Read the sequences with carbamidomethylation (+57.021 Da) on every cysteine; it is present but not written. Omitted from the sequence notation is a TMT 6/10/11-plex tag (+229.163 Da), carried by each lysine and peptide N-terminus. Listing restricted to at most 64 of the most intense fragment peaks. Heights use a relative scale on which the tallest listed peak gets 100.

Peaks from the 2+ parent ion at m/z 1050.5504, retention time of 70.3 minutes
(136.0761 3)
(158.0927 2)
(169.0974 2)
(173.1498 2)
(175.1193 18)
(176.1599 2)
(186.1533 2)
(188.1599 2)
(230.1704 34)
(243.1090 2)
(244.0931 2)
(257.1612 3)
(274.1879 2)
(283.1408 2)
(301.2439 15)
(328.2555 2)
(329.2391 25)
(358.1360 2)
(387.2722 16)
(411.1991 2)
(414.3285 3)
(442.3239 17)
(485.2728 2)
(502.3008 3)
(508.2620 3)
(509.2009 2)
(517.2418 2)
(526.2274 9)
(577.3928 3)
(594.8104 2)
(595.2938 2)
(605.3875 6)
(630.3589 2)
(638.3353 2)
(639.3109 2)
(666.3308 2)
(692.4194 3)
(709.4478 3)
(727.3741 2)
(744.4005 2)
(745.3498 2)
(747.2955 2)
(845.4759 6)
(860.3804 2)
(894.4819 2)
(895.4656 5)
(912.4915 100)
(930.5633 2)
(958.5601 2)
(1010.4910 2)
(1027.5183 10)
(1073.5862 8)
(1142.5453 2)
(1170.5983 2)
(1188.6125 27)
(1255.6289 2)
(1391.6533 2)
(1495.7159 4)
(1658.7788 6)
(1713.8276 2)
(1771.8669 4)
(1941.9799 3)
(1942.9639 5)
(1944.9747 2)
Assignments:
  175.12 y1+ +R
  274.19 y2+ +V
  387.27 y3+ +I
  502.30 y4+ +D
  630.36 y5+ +Q
  744.40 y6+ +N
  912.49 y8+ +PA
  1027.52 y9+ +D
  1142.55 y10+ +D
  1255.63 y11+ +L
  1495.72 y13+ +SH[+15.9949]
  1658.78 y14+ +Y
  1771.87 y15+ +L
  329.24 b1+ +V
  442.32 b2+ +L
  605.39 b3+ +Y
  692.42 b4+ +S
  845.48 b5+ +H[+15.9949]
  958.56 b6+ +L
  1073.59 b7+ +D
  1188.61 b8+ +D
  594.81 b8++
  1713.83 b13+
  158.09 y1-NH3+
  257.16 y2-NH3+
  485.27 y4-NH3+
  727.37 y6-NH3+
  894.48 y8-H2O+
  895.47 y8-NH3+
  1010.49 y9-NH3+
  1391.65 y12-NH3+
  1170.60 b8-H2O+
  301.24 a1+
  414.33 a2+
  577.39 a3+
  930.56 a6+
  169.10 int(PA)
  243.11 int(NQ)
  244.09 int(QD)
  283.14 int(PAN)
  358.14 int(NQD)
  411.20 int(PANQ)
  517.24 int(LYSH[+15.9949])
  526.23 int(PANQD)
  639.31 int(PANQDI)
  136.08 Y immonium
  230.17 whole tag
Likeliest peptide: VLYSH[+15.9949]LDDPANQDIVR, probability 90%
Modifications: oxidation on H5 | Chemical formula: C89[13C]4H147N24[15N]O30 | Theoretical neutral mass: 2099.0850 Da | Mass error: +0.6 ppm | Matched intensity: 90% | Cleavages seen: 14 of 15 | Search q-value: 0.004 | Organism: Drosophila melanogaster | Order taken from the database: P9-A10

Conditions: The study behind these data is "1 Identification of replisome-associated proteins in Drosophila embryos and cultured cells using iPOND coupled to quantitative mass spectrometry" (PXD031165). Source organism: Drosophila melanogaster. Sample details: extract: iPOND streptavidin pull-down of EdU-labelled nascent chromatin; multiplexed conditions: EdU pulse and thymidine chase replicates. The protease here was trypsin. The technique used to fragment the peptides was HCD.